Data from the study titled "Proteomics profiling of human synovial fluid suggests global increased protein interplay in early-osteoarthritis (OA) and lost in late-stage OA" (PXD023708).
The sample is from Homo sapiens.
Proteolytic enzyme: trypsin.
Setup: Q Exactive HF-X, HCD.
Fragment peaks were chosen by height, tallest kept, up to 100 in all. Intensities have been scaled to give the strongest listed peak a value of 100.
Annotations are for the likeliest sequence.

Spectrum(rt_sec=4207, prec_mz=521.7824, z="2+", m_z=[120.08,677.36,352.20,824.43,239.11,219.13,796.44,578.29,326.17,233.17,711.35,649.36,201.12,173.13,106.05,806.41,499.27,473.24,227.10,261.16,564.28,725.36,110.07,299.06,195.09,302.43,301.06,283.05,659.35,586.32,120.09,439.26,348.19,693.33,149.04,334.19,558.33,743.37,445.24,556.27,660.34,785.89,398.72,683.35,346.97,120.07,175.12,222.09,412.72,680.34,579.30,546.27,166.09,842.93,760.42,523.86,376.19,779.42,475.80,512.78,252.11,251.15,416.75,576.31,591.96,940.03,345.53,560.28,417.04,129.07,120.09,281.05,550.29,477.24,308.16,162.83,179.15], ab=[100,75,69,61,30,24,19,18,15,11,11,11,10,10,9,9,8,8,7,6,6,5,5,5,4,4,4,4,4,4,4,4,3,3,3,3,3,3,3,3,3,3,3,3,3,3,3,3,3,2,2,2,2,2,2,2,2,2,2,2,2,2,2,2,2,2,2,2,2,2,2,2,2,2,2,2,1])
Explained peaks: 106.05: y1; 110.07: immonium H; 120.08: immonium F; 201.12: y2-H2O; 219.13: y2; 227.10: PE internal; 233.17: FL-CO internal; 239.11: b2; 251.15: HL internal; 261.16: FL internal; 326.17: PEV internal; 334.19: b3-H2O; 348.19: y3-H2O; 352.20: b3; 412.72: b7++; 439.26: LPEV internal; 473.24: PEVF internal; 560.28: b5-H2O; 578.29: b5; 586.32: PEVFL internal; 649.36: a6; 659.35: b6-H2O; 677.36: b6; 796.44: a7; 824.43: b7
Putative peptide: THLPEVFLS
Estimated probability: 99%
Could also be: n/a
Modified residues: none; Calculated mass: 1041.5495 Da; Bond coverage: 6 of 8; Protein match: Vitamin D-binding protein (GC, P02774); Organism: Homo sapiens; Order taken from the database: T1-H2, P4-E5